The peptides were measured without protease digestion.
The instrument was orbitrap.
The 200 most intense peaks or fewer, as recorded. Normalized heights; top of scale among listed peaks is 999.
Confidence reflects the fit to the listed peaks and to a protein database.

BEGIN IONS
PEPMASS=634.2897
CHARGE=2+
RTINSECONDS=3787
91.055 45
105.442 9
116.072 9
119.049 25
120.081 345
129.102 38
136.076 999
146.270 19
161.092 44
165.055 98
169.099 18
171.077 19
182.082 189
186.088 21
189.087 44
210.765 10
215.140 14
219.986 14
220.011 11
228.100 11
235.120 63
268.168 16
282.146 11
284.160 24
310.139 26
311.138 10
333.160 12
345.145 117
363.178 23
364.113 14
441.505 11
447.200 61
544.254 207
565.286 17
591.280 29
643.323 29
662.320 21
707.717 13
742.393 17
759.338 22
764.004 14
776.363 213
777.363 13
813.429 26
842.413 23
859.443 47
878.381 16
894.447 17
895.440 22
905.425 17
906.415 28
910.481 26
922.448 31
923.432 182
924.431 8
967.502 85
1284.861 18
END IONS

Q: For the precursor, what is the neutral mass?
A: The value is 1266.565 Da, the product of (m/z − 1.00728) and 2.

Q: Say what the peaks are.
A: 182.08 = y1, 345.15 = y2, 591.28 = b5, 662.32 = b6, 776.36 = b7, 923.43 = b8, 759.34 = b7-NH3, 905.43 = b8-H2O, 895.44 = a8, 186.09 = int AN, 311.14 = int FY, 333.16 = int ANF, 120.08 = immonium F, 136.08 = immonium Y, 777.36 = b7 13C, 924.43 = b8 13C

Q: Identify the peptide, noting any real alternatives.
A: KSM(ox)EVANFYY - 90%; or KSM(ox)VEANFYY - 5%

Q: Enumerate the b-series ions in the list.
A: b5, b6, b7 and b8.

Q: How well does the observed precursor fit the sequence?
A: Computed m/z 634.2868, giving +4.5 ppm error.

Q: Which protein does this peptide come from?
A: CCAAT/enhancer-binding protein beta (CEBPB, P17676), residues 22 to 31.

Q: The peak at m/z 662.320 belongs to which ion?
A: m/z: 662.320 | Ion: b6 | Description: the first 6 residues (KSMEVA), charge 1+